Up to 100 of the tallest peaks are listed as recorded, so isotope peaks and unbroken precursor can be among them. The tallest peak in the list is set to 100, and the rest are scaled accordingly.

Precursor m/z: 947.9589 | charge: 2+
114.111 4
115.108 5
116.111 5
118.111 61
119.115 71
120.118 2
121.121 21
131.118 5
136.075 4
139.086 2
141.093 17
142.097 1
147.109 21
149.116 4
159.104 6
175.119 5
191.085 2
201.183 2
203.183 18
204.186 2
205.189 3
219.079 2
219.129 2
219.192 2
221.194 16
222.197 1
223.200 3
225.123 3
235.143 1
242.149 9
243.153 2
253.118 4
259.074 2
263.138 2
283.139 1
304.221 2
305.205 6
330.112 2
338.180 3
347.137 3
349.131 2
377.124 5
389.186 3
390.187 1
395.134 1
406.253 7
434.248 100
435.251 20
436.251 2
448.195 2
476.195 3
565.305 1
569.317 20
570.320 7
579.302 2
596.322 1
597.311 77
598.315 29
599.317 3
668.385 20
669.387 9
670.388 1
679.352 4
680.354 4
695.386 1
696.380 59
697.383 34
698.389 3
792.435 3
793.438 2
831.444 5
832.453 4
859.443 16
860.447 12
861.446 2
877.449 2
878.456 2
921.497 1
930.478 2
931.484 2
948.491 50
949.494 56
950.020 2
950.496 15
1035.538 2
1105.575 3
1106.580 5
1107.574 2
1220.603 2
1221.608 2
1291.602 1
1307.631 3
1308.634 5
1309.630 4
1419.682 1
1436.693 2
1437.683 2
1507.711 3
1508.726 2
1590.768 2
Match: LQM[Oxidation]AQSDANQINNLYR (near certain)
Theoretical neutral mass: 1893.9003 Da
Error: +1.5 ppm
Share of listed intensity explained: 23%
Measured neutral mass: 1893.903 Da
Interpreted peaks: y_1 +R (175.12), y_2 +Y (338.18), y_4 +NL (565.31), y_5 +N (679.35), y_6 +I (792.44), y_9 +ANQ (1105.58), y_10 +D (1220.60), y_11 +S (1307.63), b_2 +LQ (242.15), b_3 +M[Oxidation] (389.19), b_2-NH3 (225.12), internal QM[Oxidation]A (347.14), imm Y (136.08), tag reporter (114.11), tag reporter (115.11), tag reporter (116.11), tag reporter (118.11), tag reporter (119.12), tag reporter (120.12), tag reporter (121.12), b_2 iso1 (243.15), b_3 iso1 (390.19), y_5 iso1 (680.35), y_6 iso1 (793.44), y_10 iso1 (1221.61)

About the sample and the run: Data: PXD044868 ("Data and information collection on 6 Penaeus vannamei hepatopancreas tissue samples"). Organism of origin: Penaeus vannamei. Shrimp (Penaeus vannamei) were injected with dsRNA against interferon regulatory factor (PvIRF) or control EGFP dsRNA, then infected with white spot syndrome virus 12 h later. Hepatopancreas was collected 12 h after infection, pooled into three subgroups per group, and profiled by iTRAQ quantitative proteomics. Peptides were generated by digestion with trypsin. Acquired on Q Exactive HF.